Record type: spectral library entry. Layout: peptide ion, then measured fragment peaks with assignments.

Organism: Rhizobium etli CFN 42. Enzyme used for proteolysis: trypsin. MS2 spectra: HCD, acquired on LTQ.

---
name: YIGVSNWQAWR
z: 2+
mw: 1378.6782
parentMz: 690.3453
moz: [110.072,120.081,122.613,129.103,129.111,136.076,159.092,175.120,178.258,178.268,187.072,200.140,219.150,228.135,229.119,249.160,273.201,277.155,286.140,311.172,315.147,334.177,344.238,345.225,361.200,401.179,405.251,432.237,460.253,510.233,516.243,534.268,560.295,581.268,605.306,623.317,628.360,673.378,674.387,694.353,702.321,727.428,746.375,754.395,765.390,773.362,775.412,839.514,840.516,860.418,879.436,890.440,930.427,947.451,984.551,1004.377,1046.520,1052.558,1053.499,1086.517,1103.541,1154.551,1216.627,1343.690]
int: [0.03,0.04,0.03,0.04,0.14,0.35,0.05,0.25,0.04,0.05,0.04,0.08,0.02,0.05,0.03,0.64,0.04,0.19,0.03,0.03,0.02,0.20,0.03,0.02,0.05,0.03,0.06,0.07,0.03,0.02,0.06,0.05,0.09,0.02,0.05,0.06,0.03,0.03,0.03,0.07,0.02,0.03,0.09,0.02,0.04,0.02,0.08,0.02,0.02,0.11,0.06,0.09,0.03,0.57,0.02,0.02,0.07,0.03,0.10,0.05,1.00,0.12,0.03,0.02]
assignment: [null,null,null,null,null,"Imm-Y","Imm-W","y1",null,null,null,null,null,null,null,"a2",null,"b2",null,null,"internal WQ","b3",null,null,"y2",null,null,"y3",null,null,null,null,"y4",null,null,null,null,null,null,null,null,null,"y5",null,null,null,null,null,null,"y6",null,null,"y7-NH3","y7",null,null,"y8",null,null,"y9-NH3","y9",null,"y10",null]
Assignment confidence: near certain, 99%

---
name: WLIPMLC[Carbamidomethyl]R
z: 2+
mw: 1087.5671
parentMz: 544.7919
moz: [120.081,129.111,130.066,136.076,159.092,169.098,169.134,170.061,175.119,178.260,178.270,183.113,187.087,187.108,198.128,200.144,201.124,217.138,219.150,227.155,229.119,247.145,255.150,271.185,272.176,283.142,298.140,300.172,303.175,306.161,316.150,331.149,338.668,368.234,393.214,400.229,401.179,413.256,448.235,514.265,547.304,555.363,579.276,628.325,659.302,662.330,676.329,678.395,688.402,714.366,730.391,758.386,761.398,789.413,805.429,817.444,820.468,843.405,845.453,871.471,874.485,902.498,974.436,990.570]
int: [0.04,0.15,0.03,0.02,0.09,0.02,0.03,0.02,0.06,0.07,0.02,0.02,0.02,0.02,0.02,0.03,0.04,0.04,0.03,0.02,0.05,0.02,0.10,0.02,0.45,0.11,0.02,0.46,0.02,0.02,0.02,0.02,0.09,0.02,0.02,0.02,0.02,0.03,0.02,0.05,0.03,0.03,0.03,0.02,0.04,0.05,1.00,0.02,0.03,0.03,0.02,0.08,0.05,0.30,0.02,0.07,0.02,0.06,0.02,0.03,0.02,0.08,0.02,0.02]
assignment: [null,null,null,null,"Imm-W",null,null,null,"y1",null,null,null,null,null,null,null,null,null,null,null,null,null,null,null,"a2",null,null,"b2",null,null,null,null,"y5++",null,null,null,null,"b3","y3",null,null,null,"y4",null,"y5-NH3",null,"y5",null,null,null,null,null,null,"y6",null,null,null,null,null,null,null,"y7",null,null]
Assignment confidence: near certain, 99%